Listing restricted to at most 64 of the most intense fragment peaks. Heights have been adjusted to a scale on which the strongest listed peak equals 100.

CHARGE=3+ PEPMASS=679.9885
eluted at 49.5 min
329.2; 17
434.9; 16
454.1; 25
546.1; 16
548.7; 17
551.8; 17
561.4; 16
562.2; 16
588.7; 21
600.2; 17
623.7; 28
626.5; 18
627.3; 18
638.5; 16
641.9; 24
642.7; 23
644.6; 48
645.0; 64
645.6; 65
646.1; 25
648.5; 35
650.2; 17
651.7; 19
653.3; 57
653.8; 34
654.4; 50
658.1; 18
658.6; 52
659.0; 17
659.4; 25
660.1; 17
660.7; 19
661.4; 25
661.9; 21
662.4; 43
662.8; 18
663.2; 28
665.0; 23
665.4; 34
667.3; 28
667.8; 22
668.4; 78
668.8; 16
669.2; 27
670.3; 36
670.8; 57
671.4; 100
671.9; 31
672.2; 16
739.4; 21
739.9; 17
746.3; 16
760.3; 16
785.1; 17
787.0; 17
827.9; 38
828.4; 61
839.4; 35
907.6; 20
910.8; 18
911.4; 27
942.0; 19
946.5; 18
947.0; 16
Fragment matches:
ion	m/z
y_6	645.0
y_7 +D	760.3
y_8 2+ +M[Oxidation]	454.1
y_10 2+ +YE	600.2
y_12 2+ +DY	739.4
b_5	561.4
b_7 +DY	839.4
b_15 2+	910.8
y_3-NH3	329.2
y_6-H2O	627.3
b_16 2+ or y_16-H2O 2+	946.5
Putative IDs:
1. KTAFIDYYEM[Oxidation]DDALQAK, probability 0.90
Calculated mass: 2036.9401 Da
Precursor error: +1.7 ppm
Observed mass: 2036.944 Da

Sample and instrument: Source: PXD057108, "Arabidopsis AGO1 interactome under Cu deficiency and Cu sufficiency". Species of origin: Arabidopsis thaliana. Seedlings grown 12 days on Cu-sufficient or Cu-deficient plates; TST-AGO1 complexes purified on Strep-Tactin XT; short SDS-PAGE, in-gel trypsin digestion, C18 desalting; nanoLC C18 60 min gradient, Orbitrap Fusion positive DDA Top50 with CID ion-trap MS/MS. Sample details: strain: Col-0; material: seedlings; time: 12 days growth; extract: Strep-Tactin affinity purification of TST-AGO1 complexes. The sample was digested using trypsin. MS2 spectra: CID, acquired on Orbitrap Fusion. Fragment tolerance: 0.5 m/z.